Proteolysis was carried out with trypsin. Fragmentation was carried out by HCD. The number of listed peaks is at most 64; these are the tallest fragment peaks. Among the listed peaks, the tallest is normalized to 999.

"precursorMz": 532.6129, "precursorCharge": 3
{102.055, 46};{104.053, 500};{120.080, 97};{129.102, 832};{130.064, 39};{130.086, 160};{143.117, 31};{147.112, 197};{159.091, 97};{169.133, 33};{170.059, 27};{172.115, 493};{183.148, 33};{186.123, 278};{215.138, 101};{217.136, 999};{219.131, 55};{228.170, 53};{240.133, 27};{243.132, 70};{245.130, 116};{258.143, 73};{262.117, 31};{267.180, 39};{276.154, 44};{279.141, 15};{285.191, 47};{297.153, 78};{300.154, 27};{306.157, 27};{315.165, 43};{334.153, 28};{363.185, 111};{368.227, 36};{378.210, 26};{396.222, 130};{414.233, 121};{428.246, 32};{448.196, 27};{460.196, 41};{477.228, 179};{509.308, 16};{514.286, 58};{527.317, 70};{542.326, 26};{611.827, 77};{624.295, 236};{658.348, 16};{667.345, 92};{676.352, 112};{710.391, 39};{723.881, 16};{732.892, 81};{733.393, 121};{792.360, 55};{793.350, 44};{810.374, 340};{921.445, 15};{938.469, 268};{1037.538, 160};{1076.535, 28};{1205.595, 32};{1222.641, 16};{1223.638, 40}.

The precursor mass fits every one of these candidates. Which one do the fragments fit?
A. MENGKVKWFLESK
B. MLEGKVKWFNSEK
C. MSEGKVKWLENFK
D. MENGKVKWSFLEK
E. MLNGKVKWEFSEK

B, which is MLEGKVKWFNSEK.

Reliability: 99%
Labelled peaks: 147.112 is y1, 276.154 is y2, 363.185 is y3, 477.228 is y4, 624.295 is y5, 810.374 is y6, 938.469 is y7, 1037.538 is y8, 1222.641 is y10, 611.827 is y10^2, 676.352 is y11^2, 732.892 is y12^2, 245.130 is b2, 129.102 is y1-H2O, 130.086 is y1-NH3, 258.143 is y2-H2O, 460.196 is y4-NH3, 792.360 is y6-H2O, 793.350 is y6-NH3, 921.445 is y7-NH3, 667.345 is y11-H2O^2, 723.881 is y12-H2O^2, 217.136 is a2, 186.123 is internal GK, 215.138 is internal LE-CO, 228.170 is internal KV, 243.132 is internal LE, 262.117 is internal FN, 285.191 is internal GKV, 297.153 is internal EGK-H2O, 300.154 is internal LEG, 306.157 is internal WF-CO, 315.165 is internal EGK, 334.153 is internal WF, 414.233 is internal EGKV, 428.246 is internal LEGK, 448.196 is internal WFN, 102.055 is imm E, 104.053 is imm M, 120.080 is imm F, 159.091 is imm W, 733.393 is y12^2 iso1